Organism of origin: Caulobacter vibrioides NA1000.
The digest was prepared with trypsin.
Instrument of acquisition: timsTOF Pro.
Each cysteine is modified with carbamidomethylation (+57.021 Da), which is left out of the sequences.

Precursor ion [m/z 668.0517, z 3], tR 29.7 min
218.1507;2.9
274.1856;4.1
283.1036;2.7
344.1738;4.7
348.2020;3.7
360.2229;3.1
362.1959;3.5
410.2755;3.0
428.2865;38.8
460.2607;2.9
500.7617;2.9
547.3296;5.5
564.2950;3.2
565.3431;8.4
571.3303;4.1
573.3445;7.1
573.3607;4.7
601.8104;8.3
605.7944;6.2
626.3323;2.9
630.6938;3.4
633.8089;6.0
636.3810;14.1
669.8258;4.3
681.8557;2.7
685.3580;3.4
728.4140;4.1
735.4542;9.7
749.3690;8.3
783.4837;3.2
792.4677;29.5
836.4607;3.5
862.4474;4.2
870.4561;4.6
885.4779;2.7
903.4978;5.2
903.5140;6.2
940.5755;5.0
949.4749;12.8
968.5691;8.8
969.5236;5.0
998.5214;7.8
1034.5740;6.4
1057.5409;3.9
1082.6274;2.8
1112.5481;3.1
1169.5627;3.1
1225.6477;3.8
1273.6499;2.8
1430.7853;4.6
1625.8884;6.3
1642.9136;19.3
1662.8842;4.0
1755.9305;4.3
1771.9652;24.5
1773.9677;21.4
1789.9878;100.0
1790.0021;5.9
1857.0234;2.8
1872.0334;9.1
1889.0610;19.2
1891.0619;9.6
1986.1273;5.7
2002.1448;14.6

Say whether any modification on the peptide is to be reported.
No.

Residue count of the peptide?
19 residues long.

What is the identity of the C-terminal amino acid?
Lysine (K).

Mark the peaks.
y2 +AK (218.1507), y4 +PL (428.2865), y5 +H (565.3431), y6 +A (636.3810), y7 +V (735.4542), y8 +G (792.4677), y10 +NQ (1034.5740), y16 (1642.9136), y17 +F (1789.9878), y18 +V (1889.0610), b3 +IVF (360.2229), b5 +GR (573.3445), b7 +PI (783.4837), b9 +GQ (968.5691), b10 +N (1082.6274), b16++ (836.4607), y4-H2O (410.2755), y9-NH3 (903.4978), y12-NH3++ (601.8104), y16-NH3 (1625.8884), y18-NH3 (1872.0334), a9 (940.5755), precursor (2002.1448), int HPL (348.2020)

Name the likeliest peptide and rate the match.
IVFGRPIGQNQGVAHPLAK (confidence 0.99)